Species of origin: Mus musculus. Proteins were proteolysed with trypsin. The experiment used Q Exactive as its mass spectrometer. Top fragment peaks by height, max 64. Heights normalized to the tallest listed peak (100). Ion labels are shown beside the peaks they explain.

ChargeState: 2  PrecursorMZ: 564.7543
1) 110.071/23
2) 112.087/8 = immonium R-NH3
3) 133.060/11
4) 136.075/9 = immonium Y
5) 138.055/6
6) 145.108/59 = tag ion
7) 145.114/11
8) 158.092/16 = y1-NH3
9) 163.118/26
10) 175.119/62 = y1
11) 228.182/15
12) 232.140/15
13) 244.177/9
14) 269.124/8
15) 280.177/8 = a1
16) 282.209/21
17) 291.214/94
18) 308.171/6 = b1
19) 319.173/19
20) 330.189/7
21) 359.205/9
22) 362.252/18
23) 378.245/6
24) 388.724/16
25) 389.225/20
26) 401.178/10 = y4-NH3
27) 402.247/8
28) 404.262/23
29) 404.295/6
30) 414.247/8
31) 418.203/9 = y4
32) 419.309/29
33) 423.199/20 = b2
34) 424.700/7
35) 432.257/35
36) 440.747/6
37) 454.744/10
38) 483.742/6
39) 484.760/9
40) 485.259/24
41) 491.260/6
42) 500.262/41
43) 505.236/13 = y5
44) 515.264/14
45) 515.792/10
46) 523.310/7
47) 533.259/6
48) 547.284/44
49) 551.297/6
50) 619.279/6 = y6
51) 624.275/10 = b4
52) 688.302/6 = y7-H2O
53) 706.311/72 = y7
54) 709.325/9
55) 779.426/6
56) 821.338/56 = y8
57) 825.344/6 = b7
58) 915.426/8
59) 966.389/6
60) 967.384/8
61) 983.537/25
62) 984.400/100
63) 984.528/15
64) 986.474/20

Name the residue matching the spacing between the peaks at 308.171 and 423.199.
The gap comes to 115.028. The residue that fits is aspartate (D), residue mass 115.027.

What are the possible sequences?
1. (itraq4)-YDSNSGGER (confidence 99%)

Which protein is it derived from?
26S proteasome regulatory subunit 4 (Psmc1, P62192), residues 295 to 303.